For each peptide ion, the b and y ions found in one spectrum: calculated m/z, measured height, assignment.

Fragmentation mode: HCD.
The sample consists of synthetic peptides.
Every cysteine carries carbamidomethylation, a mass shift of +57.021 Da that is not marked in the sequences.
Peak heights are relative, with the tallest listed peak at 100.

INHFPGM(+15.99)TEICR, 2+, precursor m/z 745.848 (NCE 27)
175.119 3 y1
228.134 2 b2
335.150 3 y2
365.193 47 b3
448.234 3 y3
512.262 43 b4
563.755 6 y9^2
632.284 37 y10^2
678.324 2 y5
689.306 10 y11^2
882.381 2 y7
979.434 100 y8
1126.502 24 y9
1263.561 3 y10

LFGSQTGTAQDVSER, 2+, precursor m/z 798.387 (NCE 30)
175.119 18 y1
261.160 31 b2
304.162 4 y2
318.181 20 b3
391.194 34 y3
405.213 7 b4
490.262 23 y4
532.254 3 y10^2
533.272 7 b5
596.284 5 y11^2
605.289 21 y5
634.320 7 b6
668.310 5 y13^2
733.348 38 y6
741.845 11 y14^2
792.389 6 b8
804.385 44 y7
863.426 4 b9
905.432 28 y8
962.454 91 y9
1063.501 100 y10
1106.511 4 b11
1191.560 21 y11
1205.580 4 b12
1278.592 13 y12
1335.614 53 y13

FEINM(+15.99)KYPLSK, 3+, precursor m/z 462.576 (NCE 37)
147.113 32 y1
222.644 3 y4^2
234.145 87 y2
277.118 35 b2
304.176 1 y5^2
347.229 16 y3
368.224 1 y6^2
441.741 9 y7^2
444.282 100 y4
498.763 11 y8^2
504.245 3 b4
555.305 3 y9^2
607.345 34 y5
619.826 1 y10^2
651.281 2 b5
735.440 16 y6
779.376 1 b6
882.475 4 y7
996.518 4 y8

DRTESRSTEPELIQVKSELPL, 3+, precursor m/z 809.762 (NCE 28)
132.102 1 y1
229.155 100 y2
342.239 7 y3
502.226 4 b4
531.744 10 b9^2
644.792 7 b11^2
686.408 4 y6
701.334 13 b12^2
757.876 28 b13^2
821.905 42 b14^2
871.439 50 b15^2
935.487 16 b16^2
1043.524 22 b18^2
1078.576 3 y19^2
1100.066 49 b19^2

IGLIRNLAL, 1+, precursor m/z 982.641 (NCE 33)
171.113 4 b2
284.197 27 b3
397.281 5 b4
553.382 30 b5
586.367 9 y5
667.425 15 b6
699.451 4 y6
780.509 8 b7
851.546 16 b8
869.557 100 y8